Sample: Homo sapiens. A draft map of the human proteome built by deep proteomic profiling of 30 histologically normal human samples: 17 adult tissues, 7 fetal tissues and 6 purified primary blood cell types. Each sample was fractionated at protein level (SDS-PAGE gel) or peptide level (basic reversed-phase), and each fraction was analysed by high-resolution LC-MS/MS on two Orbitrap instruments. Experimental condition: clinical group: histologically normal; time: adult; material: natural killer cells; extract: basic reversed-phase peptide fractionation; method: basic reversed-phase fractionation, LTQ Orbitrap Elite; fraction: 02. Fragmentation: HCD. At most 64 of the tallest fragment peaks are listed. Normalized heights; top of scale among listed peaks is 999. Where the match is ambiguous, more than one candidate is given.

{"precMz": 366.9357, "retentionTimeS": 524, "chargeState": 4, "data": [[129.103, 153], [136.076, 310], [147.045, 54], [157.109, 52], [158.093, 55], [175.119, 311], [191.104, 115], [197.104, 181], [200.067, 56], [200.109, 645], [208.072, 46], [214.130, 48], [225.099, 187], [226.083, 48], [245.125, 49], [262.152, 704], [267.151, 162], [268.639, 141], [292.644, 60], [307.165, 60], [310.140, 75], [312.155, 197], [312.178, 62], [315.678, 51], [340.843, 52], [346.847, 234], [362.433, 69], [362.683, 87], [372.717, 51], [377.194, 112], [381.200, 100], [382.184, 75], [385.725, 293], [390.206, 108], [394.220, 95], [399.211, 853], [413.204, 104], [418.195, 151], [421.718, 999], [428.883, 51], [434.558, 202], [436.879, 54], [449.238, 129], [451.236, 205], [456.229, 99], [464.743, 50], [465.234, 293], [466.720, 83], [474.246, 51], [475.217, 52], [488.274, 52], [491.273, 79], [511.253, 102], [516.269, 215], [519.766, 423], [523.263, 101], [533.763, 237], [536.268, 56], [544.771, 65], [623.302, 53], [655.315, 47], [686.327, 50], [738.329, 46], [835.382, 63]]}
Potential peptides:
* RYGRPPDSHHSR: very high, 99%
Chemical formula: C61H93N25O18
Theoretical neutral mass: 1463.7130 Da
Bonds covered: 10 of 11
Protein's organism: Homo sapiens
Order not fixed by the main ion series: Y2-G3
Peak identities: 136.076 imm Y | 157.109 y(1)-H2O | 158.093 y(1)-NH3 | 175.119 y(1) | 191.104 y(3)-H2O++ | 197.104 int SH-CO | 200.109 y(3)++ | 214.130 int GR | 225.099 int SH | 245.125 y(2)-NH3 | 262.152 y(2) | 267.151 b(4)++ | 268.639 y(4)++ | 307.165 b(5)-NH3++ | 310.140 int PPD | 312.155 y(5)++ | 315.678 b(5)++ | 362.433 prec-H2O++++ | 362.683 prec-NH3++++ | 377.194 b(3) | 381.200 y(3)-H2O | 382.184 y(3)-NH3 | 399.211 y(3) | 413.204 b(7)-NH3++ | 418.195 y(7)++ | 421.718 b(7)++ | 436.879 y(11)+++ | 456.229 b(8)-H2O++ | 465.234 b(8)++ | 466.720 y(8)++ | 474.246 int YGRP | 516.269 b(4)-NH3 | 533.763 b(9)++ | 536.268 y(4) | 544.771 y(9)++ | 623.302 y(5) | 738.329 y(6) | 835.382 y(7)